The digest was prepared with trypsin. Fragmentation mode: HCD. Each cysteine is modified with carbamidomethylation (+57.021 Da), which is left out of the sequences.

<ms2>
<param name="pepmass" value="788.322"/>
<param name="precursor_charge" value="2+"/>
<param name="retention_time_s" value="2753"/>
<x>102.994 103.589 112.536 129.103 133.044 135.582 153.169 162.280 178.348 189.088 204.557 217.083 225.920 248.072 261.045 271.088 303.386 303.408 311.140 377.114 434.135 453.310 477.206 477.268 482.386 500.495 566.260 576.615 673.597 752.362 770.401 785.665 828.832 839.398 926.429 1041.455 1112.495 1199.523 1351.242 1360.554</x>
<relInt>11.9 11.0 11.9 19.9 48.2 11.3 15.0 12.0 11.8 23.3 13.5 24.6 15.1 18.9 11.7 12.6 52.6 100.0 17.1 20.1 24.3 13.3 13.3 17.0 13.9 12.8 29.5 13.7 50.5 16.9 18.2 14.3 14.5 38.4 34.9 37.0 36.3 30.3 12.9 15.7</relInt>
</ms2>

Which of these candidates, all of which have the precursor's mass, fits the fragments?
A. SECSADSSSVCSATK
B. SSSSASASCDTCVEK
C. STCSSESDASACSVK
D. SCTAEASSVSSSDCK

Final answer: A, SECSADSSSVCSATK.

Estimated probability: 99%
Peak identities: 133.044 (immonium C(cam)), 839.398 (y8), 1041.455 (y10), 1112.495 (y11), 926.429 (y9), 1199.523 (y12), 566.260 (y5), 217.083 (b2), 434.135 (internal-CSAD), 189.088 (a2), 377.114 (b3), 129.103 (y1-H2O), 752.362 (y7)